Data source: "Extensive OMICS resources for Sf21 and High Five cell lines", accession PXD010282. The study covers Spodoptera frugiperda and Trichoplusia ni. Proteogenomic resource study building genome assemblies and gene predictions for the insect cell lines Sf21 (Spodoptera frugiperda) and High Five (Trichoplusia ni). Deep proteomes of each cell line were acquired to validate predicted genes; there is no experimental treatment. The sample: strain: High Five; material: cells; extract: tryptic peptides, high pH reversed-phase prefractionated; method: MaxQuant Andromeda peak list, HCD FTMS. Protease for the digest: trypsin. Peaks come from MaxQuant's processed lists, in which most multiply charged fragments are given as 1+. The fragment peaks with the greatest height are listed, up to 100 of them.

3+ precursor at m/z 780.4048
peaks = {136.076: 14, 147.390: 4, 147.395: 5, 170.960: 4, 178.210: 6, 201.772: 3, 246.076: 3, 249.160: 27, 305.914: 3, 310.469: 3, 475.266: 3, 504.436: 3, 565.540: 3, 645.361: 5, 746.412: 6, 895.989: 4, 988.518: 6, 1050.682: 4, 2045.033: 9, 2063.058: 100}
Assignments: 136.08 -> imm Y, 249.16 -> a(2), 475.27 -> y(4), 645.36 -> y(6), 746.41 -> y(7), 988.52 -> y(18)++, 2045.03 -> y(19)-H2O, 2063.06 -> y(19)
Candidate sequences:
* YISADNSRPSFLEITGIATQR | 0.90
Precursor error: +0.4 ppm
Explained intensity: 79%
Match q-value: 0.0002
Source protein: Nuclear pore complex protein Nup154 (LOC113504413, A0A7E5WNZ7)
Protein positions: 35-55
Protein's organism: Trichoplusia ni